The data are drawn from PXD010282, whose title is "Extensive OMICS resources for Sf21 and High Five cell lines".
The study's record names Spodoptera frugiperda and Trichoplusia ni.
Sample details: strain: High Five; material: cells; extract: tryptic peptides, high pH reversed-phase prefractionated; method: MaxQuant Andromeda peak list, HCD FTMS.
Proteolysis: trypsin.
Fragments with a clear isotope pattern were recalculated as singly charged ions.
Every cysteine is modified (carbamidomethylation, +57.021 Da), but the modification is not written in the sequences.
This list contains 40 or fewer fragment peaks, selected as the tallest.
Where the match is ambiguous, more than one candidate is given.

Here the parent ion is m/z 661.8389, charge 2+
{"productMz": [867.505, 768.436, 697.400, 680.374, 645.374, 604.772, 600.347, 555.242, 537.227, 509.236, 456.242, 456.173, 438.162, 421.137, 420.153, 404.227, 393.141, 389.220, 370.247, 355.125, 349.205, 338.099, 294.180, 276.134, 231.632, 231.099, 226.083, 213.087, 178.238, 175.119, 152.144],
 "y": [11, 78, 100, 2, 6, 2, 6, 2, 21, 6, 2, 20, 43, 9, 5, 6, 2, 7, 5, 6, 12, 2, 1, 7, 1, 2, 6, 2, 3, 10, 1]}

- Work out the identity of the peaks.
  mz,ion
175.119,y1 +R
404.227,y4 +AAS
600.347,y6 +PV
697.400,y7 +P
349.205,y7^2+
768.436,y8 +A
867.505,y9 +V
226.083,b2 +[Gln->pyro-Glu]-QN
355.125,b3 +E
456.173,b4 +T
555.242,b5 +V
680.374,y7-NH3
338.099,b3-NH3
438.162,b4-H2O
537.227,b5-H2O
213.087,int. ET-H2O
231.099,int. ET
294.180,int. PPV

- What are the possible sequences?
  [Gln->pyro-Glu]-QNETVAPPVAASR - 99%

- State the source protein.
  Inner centromere protein A isoform X1 (LOC113502905, A0A7E5WIE1, Trichoplusia ni), residues 255 to 267.